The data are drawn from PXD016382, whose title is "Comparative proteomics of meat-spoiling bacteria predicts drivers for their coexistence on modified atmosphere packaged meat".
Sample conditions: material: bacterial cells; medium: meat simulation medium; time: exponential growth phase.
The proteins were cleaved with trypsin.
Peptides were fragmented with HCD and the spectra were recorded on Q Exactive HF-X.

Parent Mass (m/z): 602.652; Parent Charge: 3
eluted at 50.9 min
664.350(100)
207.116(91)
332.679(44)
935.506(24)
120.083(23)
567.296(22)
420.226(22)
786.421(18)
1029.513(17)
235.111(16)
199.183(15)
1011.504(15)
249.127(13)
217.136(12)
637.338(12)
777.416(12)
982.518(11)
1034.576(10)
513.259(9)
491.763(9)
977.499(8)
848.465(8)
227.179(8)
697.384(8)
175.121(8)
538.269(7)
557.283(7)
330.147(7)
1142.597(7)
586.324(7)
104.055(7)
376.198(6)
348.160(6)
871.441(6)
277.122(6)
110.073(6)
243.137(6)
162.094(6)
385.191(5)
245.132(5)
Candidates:
- SFGTLEHVSAIPFSSAR (prob. 0.99)
PTMs: none
Elemental formula: C81H124N22O25
Theoretical neutral mass: 1804.9108 Da
Matched intensity: 76%
Source protein: P-type Ca(2+) transporter (RAK27_13130, A0AAW9K151)
Position in protein: 418-434
Species: Carnobacterium maltaromaticum
Measured neutral mass: 1804.934 Da
Order not fixed by the main ion series: S1-F2, G3-E6, S14-A16
Peak labels:
664.350(100) y6
207.116(91) a2
332.679(44) y6++
935.506(24) y9
120.083(23) imm F
567.296(22) y5
420.226(22) y4
786.421(18) y15++
1029.513(17) b10
235.111(16) b2
199.183(15) n/a
1011.504(15) b10-H2O
249.127(13) n/a
217.136(12) internal PF-CO
637.338(12) n/a
777.416(12) y15-H2O++
982.518(11) n/a
1034.576(10) y10
513.259(9) n/a
491.763(9) n/a
977.499(8) n/a
848.465(8) y8
227.179(8) n/a
697.384(8) n/a
175.121(8) y1
538.269(7) n/a
557.283(7) n/a
330.147(7) n/a
1142.597(7) b11
586.324(7) y11++
104.055(7) n/a
376.198(6) n/a
348.160(6) n/a
871.441(6) b8
277.122(6) n/a
110.073(6) imm H
243.137(6) internal LE
162.094(6) n/a
385.191(5) n/a
245.132(5) internal PF